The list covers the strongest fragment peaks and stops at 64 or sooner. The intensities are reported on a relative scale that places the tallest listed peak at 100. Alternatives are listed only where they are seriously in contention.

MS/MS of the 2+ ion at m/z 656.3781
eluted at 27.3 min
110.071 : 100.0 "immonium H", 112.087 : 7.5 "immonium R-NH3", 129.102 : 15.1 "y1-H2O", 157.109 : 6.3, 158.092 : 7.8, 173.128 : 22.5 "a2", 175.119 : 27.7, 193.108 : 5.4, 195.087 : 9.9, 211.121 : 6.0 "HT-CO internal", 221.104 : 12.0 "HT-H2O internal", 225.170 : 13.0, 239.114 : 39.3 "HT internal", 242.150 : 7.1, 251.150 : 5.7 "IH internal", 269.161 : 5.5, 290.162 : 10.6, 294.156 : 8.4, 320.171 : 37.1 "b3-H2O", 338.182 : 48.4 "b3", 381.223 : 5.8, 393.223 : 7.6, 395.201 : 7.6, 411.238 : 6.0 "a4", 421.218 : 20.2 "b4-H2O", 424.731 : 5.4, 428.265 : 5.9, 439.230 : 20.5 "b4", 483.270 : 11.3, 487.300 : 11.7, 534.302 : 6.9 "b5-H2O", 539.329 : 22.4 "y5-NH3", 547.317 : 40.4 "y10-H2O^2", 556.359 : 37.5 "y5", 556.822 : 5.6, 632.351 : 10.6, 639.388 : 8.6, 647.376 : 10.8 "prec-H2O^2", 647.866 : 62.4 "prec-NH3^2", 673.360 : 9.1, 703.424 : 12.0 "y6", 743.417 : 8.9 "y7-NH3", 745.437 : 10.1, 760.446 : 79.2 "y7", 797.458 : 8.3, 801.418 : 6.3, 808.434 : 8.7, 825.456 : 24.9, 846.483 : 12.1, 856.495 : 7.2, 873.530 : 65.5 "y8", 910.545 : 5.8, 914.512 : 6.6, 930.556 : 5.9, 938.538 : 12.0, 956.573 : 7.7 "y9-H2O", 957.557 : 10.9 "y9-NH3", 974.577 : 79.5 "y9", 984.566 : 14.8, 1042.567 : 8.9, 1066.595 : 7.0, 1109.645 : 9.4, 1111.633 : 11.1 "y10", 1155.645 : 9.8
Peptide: SIHTLGFPGRVK (confidence 99%)
PTMs: none | Chemical formula: C60H98N18O15 | Theoretical neutral mass: 1310.7459 Da | Precursor error: -3.2 ppm | Intensity explained: 70% | Bonds covered: 6 of 11

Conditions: The sample: run type: standard. Spectra were acquired by HCD fragmentation. The sample consists of synthetic peptides.